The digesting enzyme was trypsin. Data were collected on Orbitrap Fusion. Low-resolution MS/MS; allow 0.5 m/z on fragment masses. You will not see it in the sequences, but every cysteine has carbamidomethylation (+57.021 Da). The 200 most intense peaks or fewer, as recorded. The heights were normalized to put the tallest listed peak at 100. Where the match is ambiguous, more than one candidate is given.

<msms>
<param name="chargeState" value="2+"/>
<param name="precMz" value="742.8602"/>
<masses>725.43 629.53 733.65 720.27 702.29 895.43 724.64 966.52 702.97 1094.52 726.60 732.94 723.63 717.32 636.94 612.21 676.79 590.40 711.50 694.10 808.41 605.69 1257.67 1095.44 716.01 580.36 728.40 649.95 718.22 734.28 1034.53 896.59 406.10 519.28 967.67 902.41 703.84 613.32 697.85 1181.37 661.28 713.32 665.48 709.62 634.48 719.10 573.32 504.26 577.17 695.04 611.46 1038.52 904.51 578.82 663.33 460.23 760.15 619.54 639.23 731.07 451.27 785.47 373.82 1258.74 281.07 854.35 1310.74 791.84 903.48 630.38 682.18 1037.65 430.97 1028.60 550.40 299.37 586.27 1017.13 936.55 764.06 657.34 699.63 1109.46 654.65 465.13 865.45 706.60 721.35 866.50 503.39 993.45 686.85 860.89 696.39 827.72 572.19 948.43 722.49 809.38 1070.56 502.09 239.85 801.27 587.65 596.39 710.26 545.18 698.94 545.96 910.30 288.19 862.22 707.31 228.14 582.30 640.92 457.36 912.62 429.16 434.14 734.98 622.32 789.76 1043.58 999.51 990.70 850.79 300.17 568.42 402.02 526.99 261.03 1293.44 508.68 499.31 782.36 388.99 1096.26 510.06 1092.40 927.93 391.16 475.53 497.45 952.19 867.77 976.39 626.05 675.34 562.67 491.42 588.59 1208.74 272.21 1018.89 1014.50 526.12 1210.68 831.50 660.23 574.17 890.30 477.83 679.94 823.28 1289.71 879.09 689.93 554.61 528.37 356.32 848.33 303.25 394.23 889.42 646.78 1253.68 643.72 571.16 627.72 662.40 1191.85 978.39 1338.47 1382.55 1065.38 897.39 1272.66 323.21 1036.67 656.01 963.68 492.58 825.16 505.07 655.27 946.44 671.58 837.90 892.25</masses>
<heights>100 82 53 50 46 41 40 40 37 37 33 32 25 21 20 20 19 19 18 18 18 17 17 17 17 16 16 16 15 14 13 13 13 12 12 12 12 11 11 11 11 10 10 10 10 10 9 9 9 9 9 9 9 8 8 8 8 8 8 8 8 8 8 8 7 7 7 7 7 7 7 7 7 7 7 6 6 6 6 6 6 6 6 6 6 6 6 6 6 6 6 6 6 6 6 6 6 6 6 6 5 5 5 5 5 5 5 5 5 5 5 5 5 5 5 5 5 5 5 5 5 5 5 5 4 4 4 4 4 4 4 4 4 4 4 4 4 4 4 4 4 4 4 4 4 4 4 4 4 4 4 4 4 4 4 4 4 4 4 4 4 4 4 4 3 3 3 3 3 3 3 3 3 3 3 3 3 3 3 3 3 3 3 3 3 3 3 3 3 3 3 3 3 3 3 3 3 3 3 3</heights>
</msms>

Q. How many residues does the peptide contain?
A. Length: 13 residues.

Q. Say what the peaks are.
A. b2 = 228.14 | y2 = 288.19 | b3 = 391.16 | y3 = 451.27 | b5 = 519.28 | b6-NH3 = 573.32 | b6-NH3 13C = 574.17 | y4 = 580.36 | b6 = 590.40 | y11 2+ = 629.53 | precursor-H2O 2+ = 733.65 | y6 = 808.41 | y6 13C = 809.38 | y7 = 895.43 | y7 13C = 896.59 | y8-H2O = 948.43 | y8 = 966.52 | y8 13C = 967.67 | b10 = 1034.53 | y10 = 1094.52 | y10 13C = 1095.44 | y11 = 1257.67 | y11 13C = 1258.74

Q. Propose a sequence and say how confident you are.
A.
1. INYGAASNNEYIR | 99%

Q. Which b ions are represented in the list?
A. b2, b3, b5, b6 and b10.

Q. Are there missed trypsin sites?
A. No, none.

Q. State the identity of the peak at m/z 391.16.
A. You are looking at b3 at m/z 391.16, which corresponds to the first 3 residues (INY), charge 1+.